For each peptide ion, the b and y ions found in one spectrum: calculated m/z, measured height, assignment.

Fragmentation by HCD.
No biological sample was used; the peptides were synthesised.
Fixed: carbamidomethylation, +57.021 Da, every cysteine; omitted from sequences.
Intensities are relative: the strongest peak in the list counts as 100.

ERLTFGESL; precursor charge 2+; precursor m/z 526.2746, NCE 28
mz 833.415 abund 100 b7
mz 219.134 abund 88 y2
mz 920.447 abund 39 b8
mz 132.102 abund 38 y1
mz 704.373 abund 24 b6
mz 647.351 abund 22 b5
mz 500.283 abund 13 b4
mz 460.727 abund 5 b8^2
mz 417.211 abund 4 b7^2
mz 286.151 abund 4 b2
mz 399.235 abund 3 b3
mz 552.266 abund 2 y5
mz 352.690 abund 2 b6^2
mz 405.198 abund 1 y4
mz 348.177 abund 1 y3
mz 653.314 abund 1 y6
mz 766.398 abund 1 y7
mz 922.499 abund 1 y8
mz 324.179 abund 1 b5^2

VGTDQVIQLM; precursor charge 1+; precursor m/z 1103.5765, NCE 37
mz 501.230 abund 100 b5
mz 373.172 abund 65 b4
mz 600.299 abund 36 b6
mz 258.145 abund 36 b3
mz 150.058 abund 33 y1

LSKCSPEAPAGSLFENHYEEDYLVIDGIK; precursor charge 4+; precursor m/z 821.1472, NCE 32
mz 317.218 abund 100 y3
mz 545.329 abund 84 y5
mz 873.413 abund 68 b8
mz 432.245 abund 58 y4
mz 644.398 abund 58 y6
mz 147.113 abund 56 y1
mz 803.725 abund 43 y21^3
mz 1121.039 abund 42 y19^2
mz 201.123 abund 41 b2
mz 1156.558 abund 40 y20^2
mz 576.281 abund 37 b5
mz 992.470 abund 36 y16^2
mz 1205.084 abund 32 y21^2
mz 437.210 abund 32 b8^2
mz 802.376 abund 29 b7
mz 401.692 abund 22 b7^2
mz 757.482 abund 20 y7
mz 1456.721 abund 19 y12
mz 489.249 abund 18 b4
mz 1293.657 abund 18 y11
mz 260.197 abund 15 y2
mz 485.737 abund 15 b9^2
mz 1098.525 abund 14 b11
mz 1035.572 abund 13 y9
mz 920.545 abund 13 y8
mz 854.415 abund 12 y14^2
mz 159.113 abund 11 y3^2
mz 918.936 abund 10 y15^2
mz 521.255 abund 8 b10^2
mz 245.128 abund 8 b4^2
mz 797.393 abund 8 y13^2
mz 329.218 abund 7 b3

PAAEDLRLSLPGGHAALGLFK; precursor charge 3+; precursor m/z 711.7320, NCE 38
mz 147.113 abund 100 y1
mz 169.097 abund 99 b2
mz 294.181 abund 90 y2
mz 1067.600 abund 52 y11
mz 240.134 abund 46 b3
mz 464.287 abund 42 y4
mz 743.394 abund 41 b15^2
mz 707.875 abund 36 b14^2
mz 534.303 abund 34 y11^2
mz 1066.589 abund 31 b10
mz 1277.685 abund 29 b13
mz 648.408 abund 29 y6
mz 719.445 abund 26 y7
mz 1018.568 abund 24 y20^2
mz 970.547 abund 24 y10
mz 825.496 abund 24 y16^2
mz 953.505 abund 23 b9
mz 577.371 abund 22 y5
mz 484.204 abund 21 b5
mz 778.913 abund 20 b16^2
mz 983.049 abund 16 y19^2
mz 477.256 abund 14 b9^2
mz 863.965 abund 14 b18^2
mz 947.531 abund 14 y18^2
mz 407.265 abund 13 y3
mz 485.777 abund 10 y10^2
mz 639.346 abund 10 b13^2
mz 913.525 abund 10 y9
mz 835.455 abund 10 b17^2
mz 369.177 abund 9 b4
mz 428.756 abund 8 y8^2
mz 204.136 abund 7 y3^2

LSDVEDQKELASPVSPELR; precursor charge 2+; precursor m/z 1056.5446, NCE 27
mz 797.452 abund 100 y7
mz 884.484 abund 76 y8
mz 955.521 abund 63 y9
mz 1068.605 abund 45 y10
mz 1197.647 abund 38 y11
mz 1044.484 abund 34 b9
mz 514.298 abund 32 y4
mz 898.973 abund 27 y16^2
mz 601.330 abund 27 y5
mz 544.261 abund 23 b5
mz 849.439 abund 22 y15^2
mz 1228.606 abund 22 b11
mz 288.203 abund 22 y2
mz 175.119 abund 22 y1
mz 1325.742 abund 21 y12

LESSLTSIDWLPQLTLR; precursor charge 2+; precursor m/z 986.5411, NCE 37
mz 727.446 abund 100 y6
mz 1026.609 abund 60 y8
mz 1141.636 abund 51 y9
mz 1341.753 abund 47 y11
mz 243.134 abund 40 b2
mz 175.119 abund 33 y1
mz 1442.800 abund 31 y12
mz 840.530 abund 28 y7
mz 389.251 abund 21 y3
mz 1254.720 abund 19 y10

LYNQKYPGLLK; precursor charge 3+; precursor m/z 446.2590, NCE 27
mz 612.343 abund 100 y10^2
mz 527.355 abund 69 y5
mz 530.811 abund 59 y9^2
mz 690.419 abund 28 y6
mz 264.181 abund 20 y5^2
mz 818.513 abund 19 y7
mz 147.113 abund 14 y1
mz 277.155 abund 13 b2
mz 260.197 abund 10 y2
mz 430.302 abund 10 y4
mz 964.489 abund 5 b8
mz 810.414 abund 5 b6
mz 473.790 abund 5 y8^2
mz 647.351 abund 5 b5
mz 519.256 abund 4 b4
mz 409.760 abund 4 y7^2
mz 946.572 abund 4 y8
mz 1077.573 abund 3 b9
mz 373.281 abund 2 y3
mz 391.198 abund 2 b3
mz 345.713 abund 2 y6^2
mz 482.748 abund 1 b8^2
mz 405.711 abund 1 b6^2
mz 324.179 abund 1 b5^2

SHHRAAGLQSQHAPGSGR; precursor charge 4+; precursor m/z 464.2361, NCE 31
mz 473.247 abund 100 y5
mz 544.284 abund 30 y6
mz 237.127 abund 21 y5^2
mz 437.554 abund 17 b12^3
mz 543.949 abund 17 y16^3
mz 587.297 abund 16 b11^2
mz 225.098 abund 11 b2
mz 376.194 abund 9 y4
mz 461.233 abund 9 b13^3
mz 479.752 abund 6 b9^2
mz 681.343 abund 5 y7
mz 523.268 abund 4 b10^2
mz 341.175 abund 4 y7^2
mz 655.827 abund 4 b12^2
mz 448.720 abund 3 y9^2
mz 415.723 abund 3 b8^2
mz 422.550 abund 3 y13^3
mz 175.119 abund 2 y1
mz 197.103 abund 2 b5^3
mz 569.292 abund 2 y11^2
mz 359.181 abund 2 b7^2
mz 272.646 abund 2 y6^2
mz 319.172 abund 2 y3
mz 589.635 abund 1 y17^3
mz 405.204 abund 1 y8^2
mz 633.321 abund 1 y13^2
mz 691.345 abund 1 b13^2
mz 830.438 abund 1 b8
mz 1173.587 abund 1 b11
mz 518.258 abund 1 b4
mz 259.633 abund 1 b4^2
mz 362.157 abund 1 b3

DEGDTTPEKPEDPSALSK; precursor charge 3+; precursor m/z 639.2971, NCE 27
mz 836.407 abund 100 y16^2
mz 649.335 abund 64 y12^2
mz 245.077 abund 45 b2
mz 750.383 abund 26 y14^2
mz 699.859 abund 25 y13^2
mz 602.351 abund 22 y6
mz 943.473 abund 14 y9
mz 807.896 abund 12 y15^2
mz 417.125 abund 9 b4
mz 302.098 abund 8 b3
mz 472.240 abund 7 y9^2
mz 536.288 abund 5 y10^2
mz 234.145 abund 5 y2
mz 518.173 abund 5 b5
mz 1070.464 abund 5 b10
mz 619.221 abund 4 b6
mz 717.378 abund 3 y7
mz 1297.663 abund 3 y12
mz 147.113 abund 2 y1
mz 347.229 abund 2 y3
mz 301.679 abund 1 y6^2
mz 600.809 abund 1 y11^2
mz 846.420 abund 1 y8
mz 418.266 abund 1 y4
mz 841.873 abund 1 b16^2
mz 1200.611 abund 1 y11
mz 900.929 abund 1 y17^2